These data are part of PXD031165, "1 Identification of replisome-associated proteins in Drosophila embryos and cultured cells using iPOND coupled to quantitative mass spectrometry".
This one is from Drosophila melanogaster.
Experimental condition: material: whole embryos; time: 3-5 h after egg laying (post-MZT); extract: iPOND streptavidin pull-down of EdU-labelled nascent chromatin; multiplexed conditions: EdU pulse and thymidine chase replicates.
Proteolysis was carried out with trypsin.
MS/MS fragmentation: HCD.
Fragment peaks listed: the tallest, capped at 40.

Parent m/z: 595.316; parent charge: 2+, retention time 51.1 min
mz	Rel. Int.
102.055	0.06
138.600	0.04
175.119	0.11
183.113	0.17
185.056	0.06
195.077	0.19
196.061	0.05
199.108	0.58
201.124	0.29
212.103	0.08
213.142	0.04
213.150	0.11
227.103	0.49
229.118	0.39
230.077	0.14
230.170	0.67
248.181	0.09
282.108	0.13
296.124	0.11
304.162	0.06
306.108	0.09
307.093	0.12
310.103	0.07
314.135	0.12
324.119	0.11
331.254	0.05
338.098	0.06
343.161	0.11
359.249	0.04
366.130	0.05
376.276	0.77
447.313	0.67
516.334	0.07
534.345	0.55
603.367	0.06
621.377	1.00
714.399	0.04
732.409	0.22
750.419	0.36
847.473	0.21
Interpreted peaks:
621.38	y4+
376.28	y1+
230.17	whole tag
447.31	y2+
199.11	internal PE-CO
534.35	y3+
227.10	internal PE
229.12	b2+
750.42	y5+
201.12	a2+
732.41	y5-H2O+
847.47	y6+
230.08	internal DN
314.14	internal PES
296.12	internal PES-H2O
343.16	b3+
212.10	internal NP
516.33	y3-H2O+
102.06	imm E
603.37	y4-H2O+
359.25	y1-NH3+
Match: IDNPESSAK[+229.1629] [99%]
Molecular formula: C47[13C]4H85N12[15N]O19; Monoisotopic mass: 1188.6189 Da; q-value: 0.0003; Stretches of unproven order: I1-D2